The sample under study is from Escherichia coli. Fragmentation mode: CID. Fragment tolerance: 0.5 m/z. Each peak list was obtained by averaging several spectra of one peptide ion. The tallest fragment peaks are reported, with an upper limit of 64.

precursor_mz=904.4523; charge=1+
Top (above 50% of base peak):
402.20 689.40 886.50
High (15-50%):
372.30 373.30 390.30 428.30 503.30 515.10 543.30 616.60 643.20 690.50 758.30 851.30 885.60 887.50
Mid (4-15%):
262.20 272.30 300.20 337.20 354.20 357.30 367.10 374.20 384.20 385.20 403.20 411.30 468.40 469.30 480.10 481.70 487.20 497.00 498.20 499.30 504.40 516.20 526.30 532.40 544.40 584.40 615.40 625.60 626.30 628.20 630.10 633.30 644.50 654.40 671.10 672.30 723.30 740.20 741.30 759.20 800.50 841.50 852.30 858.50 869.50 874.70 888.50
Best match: SQWLQDK
Confidence: 99%
Molecular formula: C40H61N11O13 | Theoretical neutral mass: 903.4450 Da | Bond coverage: 5 of 6 | From protein: Class B acid phosphatase (aphA, P0AE22) | Protein positions: 178-184 | Species: Escherichia coli
Matched peaks: 390.30 y3, 503.30 y4, 689.40 y5, 402.20 b3, 515.10 b4, 643.20 b5, 758.30 b6, 372.30 y3-H2O, 373.30 y3-NH3, 487.20 a4, 615.40 a5, 886.50 parent-H2O, 403.20 b3 iso1, 504.40 y4 iso1, 516.20 b4 iso1, 690.50 y5 iso1, 759.20 b6 iso1